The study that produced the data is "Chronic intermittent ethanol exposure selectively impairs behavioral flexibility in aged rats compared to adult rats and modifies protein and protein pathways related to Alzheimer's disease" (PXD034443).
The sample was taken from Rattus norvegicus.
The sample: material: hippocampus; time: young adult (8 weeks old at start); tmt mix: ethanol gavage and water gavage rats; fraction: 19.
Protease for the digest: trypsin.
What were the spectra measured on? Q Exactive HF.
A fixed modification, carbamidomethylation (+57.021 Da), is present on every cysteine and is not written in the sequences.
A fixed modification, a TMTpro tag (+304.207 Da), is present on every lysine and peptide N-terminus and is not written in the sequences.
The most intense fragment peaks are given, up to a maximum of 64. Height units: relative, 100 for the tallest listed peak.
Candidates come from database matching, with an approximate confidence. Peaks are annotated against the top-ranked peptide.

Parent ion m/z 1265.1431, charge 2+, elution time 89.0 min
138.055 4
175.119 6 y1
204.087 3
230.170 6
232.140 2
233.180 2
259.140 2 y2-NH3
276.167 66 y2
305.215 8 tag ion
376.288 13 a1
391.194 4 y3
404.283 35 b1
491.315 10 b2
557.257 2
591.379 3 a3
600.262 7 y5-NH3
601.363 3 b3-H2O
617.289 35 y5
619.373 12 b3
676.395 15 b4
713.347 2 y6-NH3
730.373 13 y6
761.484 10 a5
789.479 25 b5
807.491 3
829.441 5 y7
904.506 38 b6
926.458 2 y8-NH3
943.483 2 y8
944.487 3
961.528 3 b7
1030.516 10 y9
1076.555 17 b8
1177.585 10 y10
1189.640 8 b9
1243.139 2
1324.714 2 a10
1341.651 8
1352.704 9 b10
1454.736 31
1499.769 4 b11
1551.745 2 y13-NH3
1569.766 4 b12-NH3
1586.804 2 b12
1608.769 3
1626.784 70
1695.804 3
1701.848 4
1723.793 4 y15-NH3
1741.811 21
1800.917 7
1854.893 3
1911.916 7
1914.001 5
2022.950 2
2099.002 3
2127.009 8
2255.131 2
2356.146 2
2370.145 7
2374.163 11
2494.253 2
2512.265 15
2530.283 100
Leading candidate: VSQGLN[Deamidated]GDLYFSNVLPEDTR (confidence 0.99)
Modified residues: deamidation on N6
Intensity explained: 54%
Bond coverage: 18 of 19
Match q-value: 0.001
Residues whose order the peaks leave open: P16-E17